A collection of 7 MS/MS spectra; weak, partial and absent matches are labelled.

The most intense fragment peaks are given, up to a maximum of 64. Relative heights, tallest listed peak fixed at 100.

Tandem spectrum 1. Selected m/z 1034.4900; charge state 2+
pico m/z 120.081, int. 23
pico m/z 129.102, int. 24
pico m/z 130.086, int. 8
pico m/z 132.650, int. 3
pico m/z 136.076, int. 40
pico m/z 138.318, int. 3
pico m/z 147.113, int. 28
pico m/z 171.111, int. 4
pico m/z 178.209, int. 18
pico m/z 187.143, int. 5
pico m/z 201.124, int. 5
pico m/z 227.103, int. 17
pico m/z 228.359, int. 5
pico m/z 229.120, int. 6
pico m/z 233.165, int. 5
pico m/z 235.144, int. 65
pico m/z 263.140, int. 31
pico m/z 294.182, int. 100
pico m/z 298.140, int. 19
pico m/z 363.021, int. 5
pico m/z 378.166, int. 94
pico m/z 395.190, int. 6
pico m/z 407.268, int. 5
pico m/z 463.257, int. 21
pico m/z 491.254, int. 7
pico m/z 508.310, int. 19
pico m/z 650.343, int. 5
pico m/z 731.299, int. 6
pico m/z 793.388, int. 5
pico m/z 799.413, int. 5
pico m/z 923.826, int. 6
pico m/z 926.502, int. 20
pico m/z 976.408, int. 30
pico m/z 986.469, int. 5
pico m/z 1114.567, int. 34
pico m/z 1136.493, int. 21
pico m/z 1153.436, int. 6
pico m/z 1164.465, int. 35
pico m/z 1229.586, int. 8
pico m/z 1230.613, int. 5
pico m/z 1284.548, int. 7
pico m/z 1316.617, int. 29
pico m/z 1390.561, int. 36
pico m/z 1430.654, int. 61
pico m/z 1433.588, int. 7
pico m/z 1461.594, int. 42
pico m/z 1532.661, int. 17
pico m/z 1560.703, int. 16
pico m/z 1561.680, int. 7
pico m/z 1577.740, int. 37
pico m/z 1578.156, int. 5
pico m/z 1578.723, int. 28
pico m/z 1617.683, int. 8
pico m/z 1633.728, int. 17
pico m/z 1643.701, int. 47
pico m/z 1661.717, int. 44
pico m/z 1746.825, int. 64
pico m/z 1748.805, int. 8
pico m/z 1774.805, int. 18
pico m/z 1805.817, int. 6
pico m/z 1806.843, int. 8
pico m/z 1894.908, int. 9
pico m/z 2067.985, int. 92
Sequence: YVDIFNSDGMPEAVTIFK, carrying a sodium ion in place of a proton (+21.982 Da) at an undetermined site (confidence 90%)
From protein: Atlastin-like isoform X1 (LOC113501762, A0A7E5WDP5); Organism: Trichoplusia ni
Ion assignments:
ion	m/z
y1	147.11
y2	294.18
y3	407.27
y4	508.31
y8	926.50
y10	1114.57
y11	1229.59
y12	1316.62
y13	1430.65
y14	1577.74
y16	1805.82
b2	263.14
b3	378.17
b4	491.25
b12	1390.56
b13	1461.59
b15	1661.72
b16	1774.81
y1-H2O	129.10
y1-NH3	130.09
y14-NH3	1560.70
b15-H2O	1643.70
a2	235.14
a4	463.26
a15	1633.73
precursor	2067.99
internal-AV	171.11
internal-VT	201.12
internal-DI	229.12
imm(F)	120.08
imm(Y)	136.08

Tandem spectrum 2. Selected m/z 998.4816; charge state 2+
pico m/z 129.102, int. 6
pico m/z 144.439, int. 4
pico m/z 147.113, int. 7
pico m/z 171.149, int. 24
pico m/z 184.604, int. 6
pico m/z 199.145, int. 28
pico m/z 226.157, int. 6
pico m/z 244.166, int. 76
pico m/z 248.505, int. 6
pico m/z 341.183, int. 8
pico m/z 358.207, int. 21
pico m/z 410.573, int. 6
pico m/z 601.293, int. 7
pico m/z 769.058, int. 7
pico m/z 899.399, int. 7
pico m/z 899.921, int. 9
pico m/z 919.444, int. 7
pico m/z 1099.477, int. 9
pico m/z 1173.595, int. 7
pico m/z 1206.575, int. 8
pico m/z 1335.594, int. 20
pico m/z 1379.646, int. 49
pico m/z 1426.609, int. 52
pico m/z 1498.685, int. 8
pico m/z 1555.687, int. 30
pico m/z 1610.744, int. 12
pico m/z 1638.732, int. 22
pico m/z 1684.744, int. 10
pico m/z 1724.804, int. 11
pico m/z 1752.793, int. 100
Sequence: VVIEGYETGEPDDVLNPK and a sodium ion in place of a proton (+21.982 Da), position not fixed by the fragments (confidence 90%)
Ion assignments:
ion	m/z
y1	147.11
y2	244.17
y3	358.21
y8	919.44
y11	1206.58
y12	1335.59
y13	1498.69
y14	1555.69
y15	1684.74
y16++	899.40
b2	199.15
b13	1426.61
b15	1638.73
b16	1752.79
y1-H2O	129.10
y2-H2O	226.16
y3-NH3	341.18
a2	171.15
a16	1724.80

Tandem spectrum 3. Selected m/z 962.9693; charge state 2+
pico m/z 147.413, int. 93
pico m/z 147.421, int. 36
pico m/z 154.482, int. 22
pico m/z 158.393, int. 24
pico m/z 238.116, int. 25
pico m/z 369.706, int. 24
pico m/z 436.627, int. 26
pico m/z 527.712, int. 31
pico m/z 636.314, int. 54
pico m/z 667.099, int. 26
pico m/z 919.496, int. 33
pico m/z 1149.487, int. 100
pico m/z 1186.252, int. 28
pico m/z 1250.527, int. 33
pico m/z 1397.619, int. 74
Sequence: ITSILFTPDGEN[Deamidated]MVSSGR (confidence 60%)
Ion assignments:
ion	m/z
y6	636.31
y11	1149.49
y12	1250.53
y13	1397.62

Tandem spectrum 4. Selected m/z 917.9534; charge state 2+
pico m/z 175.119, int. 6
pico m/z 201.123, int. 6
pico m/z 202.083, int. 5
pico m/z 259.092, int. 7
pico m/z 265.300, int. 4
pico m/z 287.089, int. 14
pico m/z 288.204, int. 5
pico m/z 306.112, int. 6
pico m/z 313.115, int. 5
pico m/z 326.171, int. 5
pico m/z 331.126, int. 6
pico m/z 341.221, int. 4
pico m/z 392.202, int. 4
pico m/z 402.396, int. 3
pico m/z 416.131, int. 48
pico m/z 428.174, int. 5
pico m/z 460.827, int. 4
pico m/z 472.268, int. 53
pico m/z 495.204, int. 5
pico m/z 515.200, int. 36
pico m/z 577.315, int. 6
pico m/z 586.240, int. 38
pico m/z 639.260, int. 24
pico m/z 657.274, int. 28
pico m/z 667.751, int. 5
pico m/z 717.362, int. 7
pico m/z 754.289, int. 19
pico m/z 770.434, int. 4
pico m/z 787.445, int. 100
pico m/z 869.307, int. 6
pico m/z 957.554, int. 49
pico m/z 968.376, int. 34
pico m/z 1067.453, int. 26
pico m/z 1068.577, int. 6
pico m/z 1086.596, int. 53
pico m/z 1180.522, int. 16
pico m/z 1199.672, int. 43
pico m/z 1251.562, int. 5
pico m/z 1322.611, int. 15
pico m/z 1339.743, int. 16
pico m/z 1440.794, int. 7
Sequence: NSETGM[Oxidation]LEGLPLSW[Oxidation]LR (confidence 70%)
Ion assignments:
ion	m/z
y1	175.12
y2	288.20
y4	577.32
y6	787.45
y8	957.55
y9	1086.60
y10	1199.67
b2	202.08
b3	331.13
y3-H2O	472.27
y9-H2O	1068.58
y12-CH4SO	1339.74
y13-CH4SO	1440.79
b3-H2O	313.12
internal-TGM[Oxidation]	306.11

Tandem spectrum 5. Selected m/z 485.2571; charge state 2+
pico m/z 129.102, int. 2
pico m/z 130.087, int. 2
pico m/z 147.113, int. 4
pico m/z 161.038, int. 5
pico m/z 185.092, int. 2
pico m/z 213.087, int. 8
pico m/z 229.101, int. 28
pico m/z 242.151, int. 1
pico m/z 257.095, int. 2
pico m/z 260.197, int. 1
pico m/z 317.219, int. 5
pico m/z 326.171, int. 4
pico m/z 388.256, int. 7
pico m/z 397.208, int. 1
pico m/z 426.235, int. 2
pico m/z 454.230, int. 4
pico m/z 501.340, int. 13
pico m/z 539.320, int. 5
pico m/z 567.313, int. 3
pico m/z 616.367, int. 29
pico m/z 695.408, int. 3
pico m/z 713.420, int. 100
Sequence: C[Pyro-carbamidomethyl]IPDLAGLK (confidence 75%)
Ion assignments:
ion	m/z
y1	147.11
y2	260.20
y3	317.22
y4	388.26
y5	501.34
y6	616.37
y7	713.42
b2	257.10
y1-H2O	129.10
y1-NH3	130.09
y7-H2O	695.41
a2	229.10
internal-PD-CO	185.09
internal-PD	213.09
internal-LAG	242.15
internal-IPD	326.17
internal-PDLA	397.21
internal-PDLAG	454.23
internal-PDLAGL	567.31

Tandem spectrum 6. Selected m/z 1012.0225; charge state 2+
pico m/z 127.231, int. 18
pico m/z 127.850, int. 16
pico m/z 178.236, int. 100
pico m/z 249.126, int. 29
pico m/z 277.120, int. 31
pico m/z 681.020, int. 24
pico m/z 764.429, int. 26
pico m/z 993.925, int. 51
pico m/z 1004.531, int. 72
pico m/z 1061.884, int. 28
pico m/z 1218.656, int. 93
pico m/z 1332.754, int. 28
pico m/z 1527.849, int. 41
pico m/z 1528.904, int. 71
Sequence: EFMSPVILTPNKVEFDR picked at isotope +1 (confidence 90%)
Elemental formula: C92H144N22O27S; Cleavages seen: 4 of 16; From protein: ATP-dependent (S)-NAD(P)H-hydrate dehydratase (LOC113500667, A0A7E5WAW3); Organism: Trichoplusia ni
Ion assignments:
ion	m/z
y8	1004.53
y10	1218.66
y13	1527.85
y13++	764.43
b2	277.12
a2	249.13

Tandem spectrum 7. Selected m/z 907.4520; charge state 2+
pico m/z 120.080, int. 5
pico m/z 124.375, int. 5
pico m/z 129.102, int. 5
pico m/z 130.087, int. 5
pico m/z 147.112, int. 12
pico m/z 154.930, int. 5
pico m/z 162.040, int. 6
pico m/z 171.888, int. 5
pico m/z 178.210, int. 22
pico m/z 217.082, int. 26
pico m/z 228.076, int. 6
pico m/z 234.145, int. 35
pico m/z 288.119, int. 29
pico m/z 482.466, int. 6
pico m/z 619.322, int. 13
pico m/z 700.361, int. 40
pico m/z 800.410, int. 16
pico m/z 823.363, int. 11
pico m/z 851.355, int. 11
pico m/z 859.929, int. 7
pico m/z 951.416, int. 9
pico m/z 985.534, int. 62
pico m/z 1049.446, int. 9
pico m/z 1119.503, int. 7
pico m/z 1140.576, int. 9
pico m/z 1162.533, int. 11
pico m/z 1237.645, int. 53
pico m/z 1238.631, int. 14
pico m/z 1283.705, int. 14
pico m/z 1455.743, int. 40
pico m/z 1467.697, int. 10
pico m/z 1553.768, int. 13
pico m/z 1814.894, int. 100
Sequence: TDAAGDGQIPTLFASISK + a sodium ion in place of a proton (+21.982 Da) (site open) (confidence 90%)
From protein: Hydroxysteroid dehydrogenase-like protein 2 (LOC113494723, A0A7E5VL99); Organism: Trichoplusia ni
Ion assignments:
ion	m/z
y1	147.11
y2	234.15
y14	1455.74
b2	217.08
b3	288.12
b9	851.36
b11	1049.45
b12	1162.53
y1-H2O	129.10
y1-NH3	130.09
imm(F)	120.08

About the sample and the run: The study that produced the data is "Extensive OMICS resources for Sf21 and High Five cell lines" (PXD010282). Species listed for the study: Spodoptera frugiperda and Trichoplusia ni. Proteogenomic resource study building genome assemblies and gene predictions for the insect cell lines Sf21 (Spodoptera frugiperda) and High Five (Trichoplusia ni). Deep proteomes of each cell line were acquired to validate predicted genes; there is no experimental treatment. Proteins were subjected to digestion with trypsin. Fragment peaks have been charge-reduced to 1+ wherever their charge could be determined.